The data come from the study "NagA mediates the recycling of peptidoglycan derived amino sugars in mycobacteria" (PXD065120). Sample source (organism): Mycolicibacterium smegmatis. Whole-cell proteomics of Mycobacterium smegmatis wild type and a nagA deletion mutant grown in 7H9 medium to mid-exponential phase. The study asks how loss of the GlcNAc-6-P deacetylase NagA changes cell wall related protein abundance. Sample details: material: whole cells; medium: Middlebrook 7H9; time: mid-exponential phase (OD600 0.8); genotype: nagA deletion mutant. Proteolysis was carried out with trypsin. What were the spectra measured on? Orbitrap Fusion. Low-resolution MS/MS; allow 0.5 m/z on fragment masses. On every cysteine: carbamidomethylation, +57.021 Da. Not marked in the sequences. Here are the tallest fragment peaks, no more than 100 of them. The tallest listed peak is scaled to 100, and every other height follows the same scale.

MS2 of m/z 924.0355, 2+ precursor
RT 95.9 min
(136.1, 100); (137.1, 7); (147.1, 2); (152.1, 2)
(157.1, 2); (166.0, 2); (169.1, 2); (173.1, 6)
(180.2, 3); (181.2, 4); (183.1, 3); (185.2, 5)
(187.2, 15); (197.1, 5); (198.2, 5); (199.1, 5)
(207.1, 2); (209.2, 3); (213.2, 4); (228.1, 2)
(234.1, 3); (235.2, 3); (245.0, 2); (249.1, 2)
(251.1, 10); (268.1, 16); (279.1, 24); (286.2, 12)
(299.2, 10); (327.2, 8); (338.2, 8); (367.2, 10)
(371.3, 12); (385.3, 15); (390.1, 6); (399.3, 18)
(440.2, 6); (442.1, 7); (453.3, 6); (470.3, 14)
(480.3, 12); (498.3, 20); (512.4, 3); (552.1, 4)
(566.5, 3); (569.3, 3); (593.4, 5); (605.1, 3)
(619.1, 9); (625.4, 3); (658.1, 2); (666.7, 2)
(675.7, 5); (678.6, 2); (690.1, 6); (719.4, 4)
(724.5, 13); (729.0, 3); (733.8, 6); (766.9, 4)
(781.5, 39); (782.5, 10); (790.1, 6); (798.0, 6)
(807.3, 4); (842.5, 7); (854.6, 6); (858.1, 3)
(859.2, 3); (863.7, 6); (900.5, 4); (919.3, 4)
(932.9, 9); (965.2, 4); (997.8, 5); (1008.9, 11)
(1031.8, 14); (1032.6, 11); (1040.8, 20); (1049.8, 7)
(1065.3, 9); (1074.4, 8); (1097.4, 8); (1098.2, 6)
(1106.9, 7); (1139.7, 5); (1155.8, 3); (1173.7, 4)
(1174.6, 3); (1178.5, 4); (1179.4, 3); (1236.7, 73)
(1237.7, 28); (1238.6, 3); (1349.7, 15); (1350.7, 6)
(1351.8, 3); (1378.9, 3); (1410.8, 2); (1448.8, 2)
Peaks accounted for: 371.3 is y(3) +VPR, 470.3 is y(4) +V, 781.5 is y(7) +PTI, 1139.7 is y(11), 1236.7 is y(12) +P, 619.1 is y(12)²⁺, 1349.7 is y(13) +L, 1448.8 is y(14) +V, 286.2 is b(3) +LTA, 399.3 is b(4) +L, 498.3 is b(5) +V, 157.1 is y(1)-H2O, 453.3 is y(4)-NH3, 197.1 is b(2)-H2O, 268.1 is b(3)-H2O, 480.3 is b(5)-H2O, 593.4 is b(6)-H2O, 187.2 is a(2), 782.5 is y(7) isotope, 1237.7 is y(12) isotope, 1350.7 is y(13) isotope
Matches:
1. LTALVLPADGDPTIVVPR (90%)
Modified residues: none; Formula: C84H143N21O25; Calculated monoisotopic mass: 1846.0564 Da; Mass error: +0.0 ppm; Share of listed intensity explained: 38%; Backbone bonds with an ion: 8 of 17; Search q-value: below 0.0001